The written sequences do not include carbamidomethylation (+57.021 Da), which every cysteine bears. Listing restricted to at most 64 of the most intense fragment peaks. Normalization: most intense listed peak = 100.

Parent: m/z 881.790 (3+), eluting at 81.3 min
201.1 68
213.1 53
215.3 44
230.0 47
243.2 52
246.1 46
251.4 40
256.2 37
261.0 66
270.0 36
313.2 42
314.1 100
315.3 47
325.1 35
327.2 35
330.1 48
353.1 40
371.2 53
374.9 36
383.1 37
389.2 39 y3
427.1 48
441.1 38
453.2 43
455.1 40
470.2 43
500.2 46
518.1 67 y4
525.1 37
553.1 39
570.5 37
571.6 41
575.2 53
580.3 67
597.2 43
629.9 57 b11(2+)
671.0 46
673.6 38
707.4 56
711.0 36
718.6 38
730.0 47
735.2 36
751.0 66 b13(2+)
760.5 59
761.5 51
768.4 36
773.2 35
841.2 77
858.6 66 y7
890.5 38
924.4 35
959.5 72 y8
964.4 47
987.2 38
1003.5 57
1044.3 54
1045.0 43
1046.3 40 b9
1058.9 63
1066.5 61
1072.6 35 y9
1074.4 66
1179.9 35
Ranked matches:
1. MSM[+15.9949]PPLDEELVLEALTQLVELEK (65%)
2. M[+15.9949]SMPPLDEELVLEALTQLVELEK (25%)
Positional isomers that this scan does not fully resolve.

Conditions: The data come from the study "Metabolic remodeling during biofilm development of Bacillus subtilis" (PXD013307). Taxonomy: Bacillus subtilis subsp. subtilis NCIB 3610 = ATCC 6051 = DSM 10. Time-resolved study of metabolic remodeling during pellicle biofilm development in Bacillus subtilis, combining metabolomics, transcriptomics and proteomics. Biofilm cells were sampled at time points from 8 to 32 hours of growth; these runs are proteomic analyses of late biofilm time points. Experimental condition: strain: NCIB 3610; material: pellicle biofilm cells; time: 28 h. Protease for the digest: trypsin. Fragmentation by HCD. The fragment scans are low resolution (about ±0.5 m/z).